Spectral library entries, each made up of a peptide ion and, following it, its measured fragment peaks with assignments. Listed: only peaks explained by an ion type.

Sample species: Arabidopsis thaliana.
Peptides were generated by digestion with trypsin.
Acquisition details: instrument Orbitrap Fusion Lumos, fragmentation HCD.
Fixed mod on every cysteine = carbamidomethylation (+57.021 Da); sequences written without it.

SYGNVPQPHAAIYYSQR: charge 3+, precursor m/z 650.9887
```
175.119: 148 [y1]
223.108: 999 [a2]
251.103: 166 [b2]
554.782: 153 [y9^2]
603.308: 464 [y10^2]
658.830: 101 [y11-17^2]
715.863: 363 [y12^2]
716.358: 375 [y12^2 iso1]
829.426: 120 [y6]
850.931: 216 [y15^2]
900.457: 211 [y7]
971.495: 279 [y8]
1108.552: 92 [y9]
1205.604: 553 [y10]
1430.715: 124 [y12]
```
Probability correct: 99%

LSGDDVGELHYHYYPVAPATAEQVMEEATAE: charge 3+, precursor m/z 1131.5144
```
169.097: 116 [int(AP)]
169.134: 178 [int(PV-28)]
173.092: 354 [int(AT)]
197.129: 175 [int(PV)]
201.087: 163 [y2-18]
219.098: 430 [y2]
252.135: 214 [int(PAT-18)]
258.109: 118 [int(EQ)]
259.093: 152 [int(EE)]
261.091: 304 [int(ME)]
268.166: 202 [int(PVA)]
270.145: 186 [int(PAT)]
302.136: 160 [y3-18]
320.146: 174 [y3]
329.146: 121 [int(AEQ)]
330.131: 129 [int(DDV)]
341.183: 147 [int(APAT)]
373.173: 133 [b4]
390.135: 249 [int(MEE)]
470.224: 319 [int(PATAE)]
598.285: 558 [int(PATAEQ)]
662.306: 183 [b12^2]
743.837: 245 [b13^2]
825.369: 638 [b14^2]
873.897: 165 [b15^2]
923.430: 354 [b16^2]
958.949: 999 [b17^2]
1023.479: 187 [b10]
1042.993: 273 [b19^2]
1084.511: 234 [b20-18^2]
1093.513: 196 [b20^2]
1120.031: 162 [b21-18^2]
1129.035: 226 [b21^2]
1193.557: 381 [b22^2]
1257.588: 566 [b23^2]
1307.118: 258 [b24^2]
1323.602: 231 [b12]
1486.663: 332 [b13]
1649.727: 654 [b14]
1845.848: 224 [b16]
1916.881: 427 [b17]
```
Probability correct: 99%

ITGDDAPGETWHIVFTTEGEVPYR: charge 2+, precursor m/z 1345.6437
```
175.119: 90 [y1]
284.125: 94 [int(DAP)]
385.173: 98 [int(PGET)]
389.131: 53 [int(TGDD)]
418.209: 131 [y3-17]
425.194: 40 [int(TWH)]
435.236: 361 [y3]
534.305: 259 [y4]
545.259: 58 [a6]
555.244: 51 [b6-18]
571.252: 62 [int(PGETW)]
573.255: 70 [b6]
708.313: 171 [int(PGETWH)]
720.370: 293 [y6]
774.399: 52 [y13^2]
849.413: 102 [y7]
856.375: 47 [b9]
939.412: 51 [b10-18]
950.462: 210 [y8]
957.423: 46 [b10]
1050.516: 84 [y18-18^2]
1051.510: 369 [y9]
1059.523: 645 [y18^2]
1086.036: 55 [y19-18^2]
1095.042: 379 [y19^2]
1152.553: 116 [y20^2]
1198.578: 773 [y10]
1238.580: 79 [y22^2]
1252.566: 127 [a12]
1262.554: 62 [b12-18]
1280.565: 349 [b12]
1289.101: 60 [y23^2]
1297.648: 999 [y11]
1336.641: 138 [precursor-18^2]
1393.646: 231 [b13]
1410.737: 674 [y12]
1492.711: 155 [b14]
1547.790: 596 [y13]
1639.780: 61 [b15]
1733.872: 204 [y14]
1834.918: 163 [y15]
```
Probability correct: 99%

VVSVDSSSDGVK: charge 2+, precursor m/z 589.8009
```
129.103: 99 [y1-18]
130.087: 13 [y1-17]
147.113: 37 [y1]
159.113: 131 [int(VS-28)]
171.150: 718 [a2]
187.108: 84 [int(VS)]
199.145: 333 [b2]
268.167: 100 [b3-18]
286.177: 84 [b3]
302.136: 28 [int(SVD)]
303.204: 108 [y3]
367.236: 24 [b4-18]
418.231: 24 [y4]
505.263: 38 [y5]
531.261: 11 [y11-18^2]
580.791: 24 [precursor-18^2]
592.296: 43 [y6]
679.329: 144 [y7]
776.345: 23 [y8-18]
794.356: 399 [y8]
893.424: 138 [y9]
962.446: 50 [y10-18]
980.456: 999 [y10]
1079.523: 62 [y11]
```
Probability correct: 99%